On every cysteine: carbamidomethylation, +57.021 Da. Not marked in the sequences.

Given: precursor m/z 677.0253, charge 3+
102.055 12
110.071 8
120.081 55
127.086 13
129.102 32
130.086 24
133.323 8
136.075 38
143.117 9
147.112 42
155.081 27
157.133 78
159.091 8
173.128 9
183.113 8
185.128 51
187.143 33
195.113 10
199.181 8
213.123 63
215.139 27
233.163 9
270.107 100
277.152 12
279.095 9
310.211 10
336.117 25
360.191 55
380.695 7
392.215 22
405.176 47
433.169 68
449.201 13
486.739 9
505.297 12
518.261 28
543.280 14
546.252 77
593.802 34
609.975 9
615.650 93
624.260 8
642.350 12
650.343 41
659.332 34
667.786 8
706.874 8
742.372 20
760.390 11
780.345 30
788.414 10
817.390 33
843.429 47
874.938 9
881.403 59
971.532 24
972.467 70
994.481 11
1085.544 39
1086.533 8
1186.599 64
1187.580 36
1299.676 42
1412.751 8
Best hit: IAPGDYIITIESNHISSAK, very high
Modifications: none | Calculated mass: 2028.0528 Da | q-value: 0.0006 | Source protein: EGF-like domain-containing protein (DDB_G0270488, Q55E77) | Position in protein: 2103-2121 | Organism: Dictyostelium discoideum | Residues the ladder does not order: I1-A2, P3-D5, S12-N13, S16-A18
Fragment matches: 270.107 PGD internal, 615.650 y17+++, 157.133 a2, 546.252 PGDYI internal, 972.467 y9, 433.169 PGDY internal, 1186.599 y11, 185.128 b2, 843.429 y8, 147.112 y1, 1299.676 y12, 650.343 y12++, 1085.544 y10, 136.075 imm Y, 593.802 y11++, 659.332 PGDYII internal, 129.102 y1-H2O, 336.117 GDY internal, 130.086 y1-NH3, 392.215 y4, 543.280 y10++, 449.201 GDYI internal, 642.350 y6, 102.055 imm E, 505.297 y5, 788.414 y14++, 486.739 y9++, 110.071 imm H, 706.874 y13++, 1412.751 y13

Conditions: Species in the dataset: Dictyostelium discoideum and Salmonella enterica subsp. enterica serovar Typhimurium str. 14028S. The sample: fraction: gel slice 1. The proteins were cleaved with trypsin. The measurements used Q Exactive as the mass spectrometer and HCD for fragmentation.